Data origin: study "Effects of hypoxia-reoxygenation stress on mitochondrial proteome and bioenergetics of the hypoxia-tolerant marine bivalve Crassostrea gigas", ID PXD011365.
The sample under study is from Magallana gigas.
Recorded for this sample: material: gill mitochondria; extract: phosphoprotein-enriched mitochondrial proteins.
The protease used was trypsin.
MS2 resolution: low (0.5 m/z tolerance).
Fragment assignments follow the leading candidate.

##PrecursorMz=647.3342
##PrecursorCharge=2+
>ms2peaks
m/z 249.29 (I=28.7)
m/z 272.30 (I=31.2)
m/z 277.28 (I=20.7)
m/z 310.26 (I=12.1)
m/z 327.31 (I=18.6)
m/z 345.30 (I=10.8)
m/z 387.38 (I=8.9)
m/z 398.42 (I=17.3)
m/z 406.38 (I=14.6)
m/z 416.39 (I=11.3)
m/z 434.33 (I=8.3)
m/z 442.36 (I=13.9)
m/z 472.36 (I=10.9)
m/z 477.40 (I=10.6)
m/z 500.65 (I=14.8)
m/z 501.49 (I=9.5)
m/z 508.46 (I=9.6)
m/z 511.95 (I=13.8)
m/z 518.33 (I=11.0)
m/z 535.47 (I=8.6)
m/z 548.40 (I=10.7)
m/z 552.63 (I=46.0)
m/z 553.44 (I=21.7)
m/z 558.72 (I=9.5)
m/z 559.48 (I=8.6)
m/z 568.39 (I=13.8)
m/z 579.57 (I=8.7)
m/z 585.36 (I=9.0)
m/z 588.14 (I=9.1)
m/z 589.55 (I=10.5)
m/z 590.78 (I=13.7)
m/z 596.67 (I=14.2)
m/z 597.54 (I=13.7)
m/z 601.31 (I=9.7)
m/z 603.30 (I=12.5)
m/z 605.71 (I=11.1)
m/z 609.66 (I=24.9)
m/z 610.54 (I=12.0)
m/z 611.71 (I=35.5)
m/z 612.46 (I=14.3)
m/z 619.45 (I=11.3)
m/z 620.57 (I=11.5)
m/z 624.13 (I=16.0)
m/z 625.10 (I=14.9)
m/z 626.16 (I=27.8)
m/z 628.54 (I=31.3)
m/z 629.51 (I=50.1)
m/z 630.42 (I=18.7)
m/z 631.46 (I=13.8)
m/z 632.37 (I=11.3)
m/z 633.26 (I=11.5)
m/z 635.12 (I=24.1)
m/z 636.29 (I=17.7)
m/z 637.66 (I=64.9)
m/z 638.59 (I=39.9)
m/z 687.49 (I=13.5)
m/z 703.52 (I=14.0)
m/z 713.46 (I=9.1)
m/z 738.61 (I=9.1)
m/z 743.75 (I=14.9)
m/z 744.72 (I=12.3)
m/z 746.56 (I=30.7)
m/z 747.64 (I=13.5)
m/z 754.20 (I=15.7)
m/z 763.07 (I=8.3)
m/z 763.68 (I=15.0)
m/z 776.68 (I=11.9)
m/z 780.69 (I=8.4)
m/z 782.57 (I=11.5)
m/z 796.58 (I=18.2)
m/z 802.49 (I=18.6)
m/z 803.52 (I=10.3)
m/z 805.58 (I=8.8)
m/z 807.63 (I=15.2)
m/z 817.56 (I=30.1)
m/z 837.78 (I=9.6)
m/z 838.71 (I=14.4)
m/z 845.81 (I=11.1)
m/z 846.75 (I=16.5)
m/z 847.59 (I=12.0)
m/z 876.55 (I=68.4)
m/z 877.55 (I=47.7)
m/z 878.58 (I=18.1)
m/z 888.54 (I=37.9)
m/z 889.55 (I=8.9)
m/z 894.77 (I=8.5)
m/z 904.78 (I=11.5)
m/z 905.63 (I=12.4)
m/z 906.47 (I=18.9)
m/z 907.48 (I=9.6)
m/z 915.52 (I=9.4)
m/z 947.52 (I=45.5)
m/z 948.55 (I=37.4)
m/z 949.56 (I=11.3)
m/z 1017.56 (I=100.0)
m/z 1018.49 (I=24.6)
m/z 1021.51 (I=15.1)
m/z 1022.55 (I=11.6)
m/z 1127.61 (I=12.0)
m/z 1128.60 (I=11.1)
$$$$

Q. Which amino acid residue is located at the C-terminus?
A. K, lysine.

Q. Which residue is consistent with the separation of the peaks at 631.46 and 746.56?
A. The gap comes to 115.10. The residue that fits is aspartate (D), residue mass 115.03.

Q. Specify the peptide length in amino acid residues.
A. It has 11 residues.

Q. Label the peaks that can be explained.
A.
| m/z | ion |
|---|---|
| 249.29 | a2 |
| 277.28 | b2 |
| 406.38 | b3 |
| 477.40 | b4 |
| 518.33 | y4 |
| 548.40 | b5 |
| 631.46 | y5 |
| 746.56 | y6 |
| 747.64 | y6 isotope |
| 817.56 | y7 |
| 888.54 | y8 |
| 889.55 | y8 isotope |
| 1017.56 | y9 |
| 1018.49 | y9 isotope |

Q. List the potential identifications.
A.
1) YIEAADLELEK 0.99

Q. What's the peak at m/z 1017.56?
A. Identity of m/z 1017.56: y9 - the last 9 residues (EAADLELEK), charge 1+.

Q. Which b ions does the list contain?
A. b2, b3, b4 and b5.

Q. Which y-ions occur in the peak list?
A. y4, y5, y6, y7, y8 and y9.

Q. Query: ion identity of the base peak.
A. The peak at m/z 1017.56 comes from y9, that is, the last 9 residues (EAADLELEK), charge 1+.